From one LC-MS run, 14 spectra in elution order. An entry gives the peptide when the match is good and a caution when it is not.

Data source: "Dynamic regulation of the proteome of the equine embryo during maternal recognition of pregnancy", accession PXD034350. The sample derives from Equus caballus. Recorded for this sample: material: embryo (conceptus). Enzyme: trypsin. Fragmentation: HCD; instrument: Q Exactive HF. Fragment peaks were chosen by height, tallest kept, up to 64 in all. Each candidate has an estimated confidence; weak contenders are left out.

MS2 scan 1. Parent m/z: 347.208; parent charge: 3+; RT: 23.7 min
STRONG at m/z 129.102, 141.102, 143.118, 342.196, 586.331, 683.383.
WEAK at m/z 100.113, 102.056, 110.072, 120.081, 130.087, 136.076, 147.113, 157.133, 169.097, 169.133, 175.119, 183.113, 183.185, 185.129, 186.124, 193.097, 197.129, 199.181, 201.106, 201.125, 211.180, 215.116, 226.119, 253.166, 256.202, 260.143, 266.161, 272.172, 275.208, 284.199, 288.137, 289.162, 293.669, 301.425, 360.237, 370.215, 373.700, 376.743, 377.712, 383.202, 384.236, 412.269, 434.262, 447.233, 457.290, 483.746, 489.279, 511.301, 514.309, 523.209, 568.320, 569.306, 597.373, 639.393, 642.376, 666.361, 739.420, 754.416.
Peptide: (carb)-MLLNLHKK - 40% or something unlisted - 60%
Peaks accounted for: y1 +K (147.113) | y2 +K (275.208) | y3 +H (412.269) | y5 +NL (639.393) | y6++ +L (376.743) | b2 +(carb)-ML (288.137) | y1-H2O (129.102) | y1-NH3 (130.087) | a2 (260.143) | immonium H (110.072)

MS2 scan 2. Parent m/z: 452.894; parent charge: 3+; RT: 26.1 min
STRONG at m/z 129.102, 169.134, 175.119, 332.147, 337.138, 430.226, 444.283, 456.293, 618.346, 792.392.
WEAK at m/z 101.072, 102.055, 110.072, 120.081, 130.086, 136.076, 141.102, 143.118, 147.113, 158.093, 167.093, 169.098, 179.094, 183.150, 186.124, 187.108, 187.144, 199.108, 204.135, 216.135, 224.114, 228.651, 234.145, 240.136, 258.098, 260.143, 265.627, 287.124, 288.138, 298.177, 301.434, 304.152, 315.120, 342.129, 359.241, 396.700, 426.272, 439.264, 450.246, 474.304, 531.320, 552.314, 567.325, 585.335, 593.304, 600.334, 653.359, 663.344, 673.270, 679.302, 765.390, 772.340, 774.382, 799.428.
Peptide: HH(cam)PEDVEPALR - 40% or H(cam)HPEDVEPALR - 25% or (cam)-HHPEDVEPALR - 5% or something unlisted - 30%
Too few site-determining ions to place the modification firmly.
Peaks accounted for (first sequence): y1 +R (175.119) | y3 +AL (359.241) | y4 +P (456.293) | y4++ (228.651) | y5 +E (585.335) | y7 +DV (799.428) | b2 +HH(cam) (332.147) | b5 +PED (673.270) | b5++ (337.138) | b6 +V (772.340) | y1-NH3 (158.093) | y4-NH3 (439.264) | y5-H2O (567.325) | a2 (304.152) | int. PED (342.129) | immonium E (102.055) | immonium H (110.072)

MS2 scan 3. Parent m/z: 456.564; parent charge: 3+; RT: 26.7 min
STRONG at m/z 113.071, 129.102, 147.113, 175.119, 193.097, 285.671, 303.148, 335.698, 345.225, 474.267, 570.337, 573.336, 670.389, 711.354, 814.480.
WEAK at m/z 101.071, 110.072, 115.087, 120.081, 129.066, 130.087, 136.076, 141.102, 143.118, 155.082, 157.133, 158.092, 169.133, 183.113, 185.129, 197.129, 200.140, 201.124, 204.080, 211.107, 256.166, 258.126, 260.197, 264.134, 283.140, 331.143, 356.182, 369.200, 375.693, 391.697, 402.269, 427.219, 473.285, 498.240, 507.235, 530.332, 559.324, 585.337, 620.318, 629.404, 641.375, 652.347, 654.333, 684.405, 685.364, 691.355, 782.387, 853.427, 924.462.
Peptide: no peptide assigned

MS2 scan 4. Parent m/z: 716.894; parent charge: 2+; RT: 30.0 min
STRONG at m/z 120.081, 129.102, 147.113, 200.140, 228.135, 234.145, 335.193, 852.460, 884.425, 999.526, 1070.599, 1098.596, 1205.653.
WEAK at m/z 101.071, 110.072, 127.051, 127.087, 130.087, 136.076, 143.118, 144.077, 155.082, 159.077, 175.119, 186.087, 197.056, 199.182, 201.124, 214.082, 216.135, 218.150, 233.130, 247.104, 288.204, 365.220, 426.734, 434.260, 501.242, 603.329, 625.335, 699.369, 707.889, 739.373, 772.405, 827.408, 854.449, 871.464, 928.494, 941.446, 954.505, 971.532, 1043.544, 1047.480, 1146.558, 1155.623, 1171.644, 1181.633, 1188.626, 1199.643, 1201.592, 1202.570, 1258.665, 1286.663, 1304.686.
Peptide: (cam)-AVPREELFVTSK - 65% or something unlisted - 35%
Peaks accounted for: y1 +K (147.113) | y2 +S (234.145) | y3 +T (335.193) | y4 +V (434.260) | y10 (1205.653) | y10++ (603.329) | b2 +(cam)-AV (228.135) | b6 (739.373) | b7 +L (852.460) | b7++ (426.734) | b8 +F (999.526) | b9 +V (1098.596) | b10 +T (1199.643) | b11 +S (1286.663) | y1-H2O (129.102) | y1-NH3 (130.087) | y2-H2O (216.135) | y10-NH3 (1188.626) | b10-H2O (1181.633) | a1 (101.071) | a2 (200.140) | a8 (971.532) | a9 (1070.599) | a10 (1171.644) | precursor-H2O++ (707.889) | int. VT (201.124) | int. PREEL (625.335) | int. PREELF (772.405) | immonium F (120.081)

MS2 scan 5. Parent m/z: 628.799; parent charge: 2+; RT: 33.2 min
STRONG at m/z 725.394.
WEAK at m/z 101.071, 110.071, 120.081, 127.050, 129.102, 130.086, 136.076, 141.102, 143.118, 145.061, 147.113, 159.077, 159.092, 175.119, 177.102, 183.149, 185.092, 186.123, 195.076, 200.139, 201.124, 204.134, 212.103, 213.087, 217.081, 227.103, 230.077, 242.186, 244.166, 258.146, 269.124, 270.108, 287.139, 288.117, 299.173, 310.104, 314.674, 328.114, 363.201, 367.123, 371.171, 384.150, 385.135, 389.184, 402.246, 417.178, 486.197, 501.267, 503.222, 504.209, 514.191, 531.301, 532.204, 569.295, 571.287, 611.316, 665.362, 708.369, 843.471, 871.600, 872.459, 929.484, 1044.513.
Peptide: DPN(deam)GFPPEVQR - 99%
Order taken from the database: P7-E8, V9-Q10
Peaks accounted for: y1 +R (175.119) | y3 +VQ (402.246) | y5++ +PE (314.674) | y6 +P (725.394) | y6++ (363.201) | y7 +F (872.459) | y8 +G (929.484) | y9 +N(deam) (1044.513) | y10++ +P (571.287) | b2 +DP (213.087) | b3 +N(deam) (328.114) | b4 +G (385.135) | b5 +F (532.204) | y5-NH3 (611.316) | y6-NH3 (708.369) | b2-H2O (195.076) | b3-H2O (310.104) | b4-H2O (367.123) | b5-H2O (514.191) | a2 (185.092) | a5 (504.209) | int. PE (227.103) | int. PN(deam)G (270.108) | int. PN(deam)GF (417.178) | immonium Q (101.071) | immonium F (120.081)

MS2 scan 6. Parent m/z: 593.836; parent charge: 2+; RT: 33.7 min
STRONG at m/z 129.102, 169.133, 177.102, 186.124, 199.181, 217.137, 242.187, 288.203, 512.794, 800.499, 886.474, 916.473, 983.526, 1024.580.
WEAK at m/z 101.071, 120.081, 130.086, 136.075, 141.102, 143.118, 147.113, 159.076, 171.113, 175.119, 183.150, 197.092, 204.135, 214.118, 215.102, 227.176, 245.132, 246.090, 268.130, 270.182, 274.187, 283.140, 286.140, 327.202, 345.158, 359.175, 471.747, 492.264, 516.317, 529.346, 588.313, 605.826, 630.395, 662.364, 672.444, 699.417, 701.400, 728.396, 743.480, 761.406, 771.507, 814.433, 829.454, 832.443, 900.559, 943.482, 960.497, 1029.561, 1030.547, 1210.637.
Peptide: LLQASED(cam)LLK - 20% or LLQASE(cam)DLLK - 20% or something unlisted - 60%
Too few site-determining ions to place the modification firmly.
Peaks accounted for (first sequence): y1 +K (147.113) | y6 (761.406) | y7 +A (832.443) | y8 +Q (960.497) | b2 +LL (227.176) | y1-H2O (129.102) | y1-NH3 (130.086) | y2-H2O (242.187) | y7-H2O (814.433) | y8-NH3 (943.482) | y8-H2O++ (471.747) | a2 (199.181) | immonium Q (101.071)

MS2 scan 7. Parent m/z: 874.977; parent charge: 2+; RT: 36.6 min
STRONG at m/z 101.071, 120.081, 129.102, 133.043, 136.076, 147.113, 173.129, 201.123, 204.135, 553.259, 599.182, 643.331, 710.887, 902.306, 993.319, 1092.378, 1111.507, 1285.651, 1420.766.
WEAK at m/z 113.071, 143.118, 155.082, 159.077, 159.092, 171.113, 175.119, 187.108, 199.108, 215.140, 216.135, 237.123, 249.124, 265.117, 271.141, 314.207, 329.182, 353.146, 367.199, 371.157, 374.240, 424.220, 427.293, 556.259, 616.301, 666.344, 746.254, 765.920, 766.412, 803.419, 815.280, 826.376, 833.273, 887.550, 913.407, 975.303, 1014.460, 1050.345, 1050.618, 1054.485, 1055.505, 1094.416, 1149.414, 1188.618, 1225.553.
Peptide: none found

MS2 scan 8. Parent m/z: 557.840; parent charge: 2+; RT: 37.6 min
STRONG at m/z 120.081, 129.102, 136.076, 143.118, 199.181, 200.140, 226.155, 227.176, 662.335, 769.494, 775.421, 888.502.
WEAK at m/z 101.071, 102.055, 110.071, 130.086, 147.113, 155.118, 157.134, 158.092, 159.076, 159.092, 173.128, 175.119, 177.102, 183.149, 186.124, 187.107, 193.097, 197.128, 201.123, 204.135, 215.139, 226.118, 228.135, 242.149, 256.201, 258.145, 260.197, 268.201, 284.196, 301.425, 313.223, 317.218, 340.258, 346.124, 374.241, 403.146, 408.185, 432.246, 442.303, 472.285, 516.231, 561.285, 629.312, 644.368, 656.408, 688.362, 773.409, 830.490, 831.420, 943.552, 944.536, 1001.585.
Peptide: ILLITED(cam)LK - 70% or something unlisted - 30%
Peaks accounted for: y1 +K (147.113) | y2 +L (260.197) | y3 +D(cam) (432.246) | y4 +E (561.285) | y5 +T (662.335) | y6 +I (775.421) | y7 +L (888.502) | y8 +L (1001.585) | b2 +IL (227.176) | b3 +L (340.258) | y1-H2O (129.102) | y1-NH3 (130.086) | a2 (199.181) | int. TED(cam) (403.146) | int. ITED(cam) (516.231) | immonium E (102.055)

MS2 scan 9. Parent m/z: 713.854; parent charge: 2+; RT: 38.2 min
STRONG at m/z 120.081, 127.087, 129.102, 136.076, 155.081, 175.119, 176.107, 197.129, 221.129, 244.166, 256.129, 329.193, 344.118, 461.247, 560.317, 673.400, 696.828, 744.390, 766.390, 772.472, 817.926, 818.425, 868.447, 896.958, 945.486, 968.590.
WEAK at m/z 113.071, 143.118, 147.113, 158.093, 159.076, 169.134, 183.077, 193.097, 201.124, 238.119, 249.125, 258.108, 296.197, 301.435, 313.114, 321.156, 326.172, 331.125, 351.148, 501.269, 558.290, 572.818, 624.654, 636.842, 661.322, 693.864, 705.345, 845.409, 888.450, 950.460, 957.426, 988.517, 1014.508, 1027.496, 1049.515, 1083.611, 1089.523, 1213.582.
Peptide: (cam)-RWNFPSPFYR - 65% or something unlisted - 35%
Peaks accounted for: y1 +R (175.119) | y6 (766.390) | y8 +NF (1027.496) | y9 +W (1213.582) | b4 (661.322) | b6 +PS (845.409) | b8 +PF (1089.523) | y1-NH3 (158.093) | y2-NH3 (321.156) | precursor-NH3++ (705.345) | immonium F (120.081) | immonium Y (136.076)

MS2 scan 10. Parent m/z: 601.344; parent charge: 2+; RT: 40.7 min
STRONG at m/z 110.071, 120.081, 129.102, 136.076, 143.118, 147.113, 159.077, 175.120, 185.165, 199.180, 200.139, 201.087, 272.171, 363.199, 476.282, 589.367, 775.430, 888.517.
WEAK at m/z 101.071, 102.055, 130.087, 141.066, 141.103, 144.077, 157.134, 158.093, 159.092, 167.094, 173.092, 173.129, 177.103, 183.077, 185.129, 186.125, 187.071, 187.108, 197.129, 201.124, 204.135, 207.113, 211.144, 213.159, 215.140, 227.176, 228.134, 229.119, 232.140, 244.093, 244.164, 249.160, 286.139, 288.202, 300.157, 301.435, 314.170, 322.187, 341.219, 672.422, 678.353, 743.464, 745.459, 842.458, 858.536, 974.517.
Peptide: EAILE(cam)LITSR - 90%
Organism: Equus caballus; Order taken from the database: E1-A2, T8-S9
Peaks accounted for: y1 +R (175.120) | y3 +TS (363.199) | y4 +I (476.282) | y5 +L (589.367) | y6 +E(cam) (775.430) | y7 +L (888.517) | b2 +EA (201.087) | b3 +I (314.170) | y1-NH3 (158.093) | b2-H2O (183.077) | a1 (102.055) | a2 (173.092)

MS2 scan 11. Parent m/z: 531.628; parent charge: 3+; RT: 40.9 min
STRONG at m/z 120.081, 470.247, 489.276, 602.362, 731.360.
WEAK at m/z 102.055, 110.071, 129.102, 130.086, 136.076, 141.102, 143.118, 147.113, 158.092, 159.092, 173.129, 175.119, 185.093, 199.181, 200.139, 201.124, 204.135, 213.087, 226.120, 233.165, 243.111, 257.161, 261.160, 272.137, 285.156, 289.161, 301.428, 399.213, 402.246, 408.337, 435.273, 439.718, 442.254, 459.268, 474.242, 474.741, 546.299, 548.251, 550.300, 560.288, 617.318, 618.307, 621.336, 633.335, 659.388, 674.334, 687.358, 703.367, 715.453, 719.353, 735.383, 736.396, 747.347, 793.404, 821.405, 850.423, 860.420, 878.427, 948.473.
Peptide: (cam)-RGQAFNFLLSLNR - 65% or something unlisted - 35%
Peaks accounted for: y1 +R (175.119) | y2 +N (289.161) | y3 +L (402.246) | y4 +S (489.276) | y5 +L (602.362) | y6 +L (715.453) | b3 +(cam)-RGQ (399.213) | b4 +A (470.247) | b5 +F (617.318) | b6 +N (731.360) | b7 +F (878.427) | b7++ (439.718) | y1-NH3 (158.092) | y2-NH3 (272.137) | b7-H2O (860.420) | a4 (442.254) | a6 (703.367) | int. LS-CO (173.129) | int. LS (201.124) | int. FL-CO (233.165) | int. FL (261.160) | immonium F (120.081)

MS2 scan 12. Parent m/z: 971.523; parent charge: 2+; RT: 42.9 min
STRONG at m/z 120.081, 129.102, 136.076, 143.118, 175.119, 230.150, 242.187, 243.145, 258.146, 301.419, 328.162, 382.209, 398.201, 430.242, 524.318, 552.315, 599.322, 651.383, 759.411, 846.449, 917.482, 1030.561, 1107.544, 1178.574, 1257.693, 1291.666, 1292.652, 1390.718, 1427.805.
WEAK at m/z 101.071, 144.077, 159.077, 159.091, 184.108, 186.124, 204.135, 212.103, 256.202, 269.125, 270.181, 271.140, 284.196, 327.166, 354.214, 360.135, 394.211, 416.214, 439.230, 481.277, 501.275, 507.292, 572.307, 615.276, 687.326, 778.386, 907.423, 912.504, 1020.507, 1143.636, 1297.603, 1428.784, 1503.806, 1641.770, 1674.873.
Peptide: (cam)-LPNGLVIASLENYAPASR - 75% or something unlisted - 25%
Peaks accounted for: y1 +R (175.119) | y4 +PAS (430.242) | y5 +A (501.275) | y7 +NY (778.386) | y8 +E (907.423) | y9 +L (1020.507) | y10 +S (1107.544) | y11 +A (1178.574) | y12 +I (1291.666) | y13 +V (1390.718) | y14 +L (1503.806) | y16 +NG (1674.873) | b3 +(cam)-LPN (382.209) | b4 +G (439.230) | b5 +L (552.315) | b6 +V (651.383) | a1 (143.118) | a3 (354.214) | a5 (524.318) | int. AS (159.077) | int. PN-CO (184.108) | int. PN (212.103) | int. PNG (269.125) | int. GLV (270.181) | int. VIA (284.196) | int. APAS (327.166) | int. PNGLV (481.277) | immonium Y (136.076)

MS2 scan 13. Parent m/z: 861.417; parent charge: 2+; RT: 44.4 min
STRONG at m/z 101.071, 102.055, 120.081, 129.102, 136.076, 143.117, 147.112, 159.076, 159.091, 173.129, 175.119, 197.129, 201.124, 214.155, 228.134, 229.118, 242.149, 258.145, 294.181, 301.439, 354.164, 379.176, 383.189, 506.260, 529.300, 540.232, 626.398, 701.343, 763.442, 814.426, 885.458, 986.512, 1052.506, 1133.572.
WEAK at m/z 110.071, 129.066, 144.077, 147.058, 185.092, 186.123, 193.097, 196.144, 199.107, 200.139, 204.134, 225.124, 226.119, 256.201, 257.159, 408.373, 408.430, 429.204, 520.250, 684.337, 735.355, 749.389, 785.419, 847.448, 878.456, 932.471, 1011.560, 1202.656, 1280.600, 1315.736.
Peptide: DISSDAFTALD(cam)PLGDK - 75% or something unlisted - 25%
Peaks accounted for: y1 +K (147.112) | y5 (529.300) | y6 +D(cam) (701.343) | y7 +L (814.426) | y8 +A (885.458) | y9 +T (986.512) | y10 +F (1133.572) | b2 +DI (229.118) | y1-H2O (129.102) | a2 (201.124) | int. LD(cam)P (383.189) | immonium F (120.081)

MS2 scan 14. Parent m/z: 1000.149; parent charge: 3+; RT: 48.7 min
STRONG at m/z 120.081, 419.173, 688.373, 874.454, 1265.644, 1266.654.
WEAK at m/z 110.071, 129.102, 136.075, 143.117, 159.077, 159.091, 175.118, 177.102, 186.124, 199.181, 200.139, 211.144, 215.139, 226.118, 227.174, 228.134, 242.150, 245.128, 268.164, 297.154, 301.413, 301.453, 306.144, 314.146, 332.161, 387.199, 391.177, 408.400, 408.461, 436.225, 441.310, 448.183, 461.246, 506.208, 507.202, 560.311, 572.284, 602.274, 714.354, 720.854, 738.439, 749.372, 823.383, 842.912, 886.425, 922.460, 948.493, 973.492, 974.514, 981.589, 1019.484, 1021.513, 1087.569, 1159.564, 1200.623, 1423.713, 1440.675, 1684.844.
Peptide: GFTPAQFQAALDEYEELNVWQVNTAR as its M+1 isotope - 90%
Order taken from the database: G1-T3, P4-F7, Q8-A10, L11-L17, N18-V19, N23-A25
Peaks accounted for: y1 +R (175.118) | y4 +NTA (461.246) | y5 +V (560.311) | y6 +Q (688.373) | y7 +W (874.454) | y9 +NV (1087.569) | b3 +GFT (306.144) | b7 (749.372) | b10 +QAA (1019.484) | y12-H2O++ (720.854) | a2 (177.102) | int. PAQ (297.154) | int. PAQFQ (572.284) | immonium F (120.081) | immonium Y (136.075) | immonium W (159.091)